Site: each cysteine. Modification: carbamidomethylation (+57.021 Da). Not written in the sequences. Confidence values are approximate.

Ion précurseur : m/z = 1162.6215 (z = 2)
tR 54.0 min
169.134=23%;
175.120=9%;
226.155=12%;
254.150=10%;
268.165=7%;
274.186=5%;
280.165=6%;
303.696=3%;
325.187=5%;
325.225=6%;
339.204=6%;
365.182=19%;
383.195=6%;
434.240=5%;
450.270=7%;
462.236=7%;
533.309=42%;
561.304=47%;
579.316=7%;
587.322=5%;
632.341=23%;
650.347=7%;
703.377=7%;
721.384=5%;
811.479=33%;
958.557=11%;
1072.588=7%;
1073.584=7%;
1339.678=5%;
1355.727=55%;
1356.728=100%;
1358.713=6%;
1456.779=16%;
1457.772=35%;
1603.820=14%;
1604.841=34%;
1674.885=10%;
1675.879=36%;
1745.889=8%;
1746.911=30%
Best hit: EPVGPVAAFTPWNFPVNQVVR
Certainty: near certain, 99%
Chemical formula: C110H162N28O28
Monoisotopic mass: 2323.2113 Da
Explained intensity: 50%
Bond coverage: 11 of 20
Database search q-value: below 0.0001
Observed mass: 2323.228 Da
Residues the ladder does not order: E1-G4, P5-V6, P11-W12, P15-V19
Explained peaks: y1 (175.120) | PVG internal (254.150) | PVA internal (268.165) | y2 (274.186) | GPVA internal (325.187) | PVAA internal (339.204) | b4-H2O (365.182) | b4 (383.195) | PVGPV internal (450.270) | b5-H2O (462.236) | b6-H2O (561.304) | b6 (579.316) | PVAAFT internal (587.322) | b7-H2O (632.341) | b7 (650.347) | b8-H2O (703.377) | b8 (721.384) | y7 (811.479) | y8 (958.557) | y9 (1072.588) | y9 M+1 (1073.584) | y11 (1355.727) | y12 (1456.779) | y13 (1603.820) | y14 (1674.885) | y15 (1745.889)

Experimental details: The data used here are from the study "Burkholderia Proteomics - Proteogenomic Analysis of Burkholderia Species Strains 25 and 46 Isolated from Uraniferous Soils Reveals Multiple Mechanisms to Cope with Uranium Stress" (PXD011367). The sample was prepared from Burkholderia sp. H5.7(2011). Sample details: strain: SRS-46; genome: SAMN08567954; material: cells; treatment: untreated (no uranium); dose: 0 µM uranium; time: 1 day; medium: 4 M medium with 0.04% yeast extract. Protein cleavage by trypsin. The peptides were measured on Q Exactive.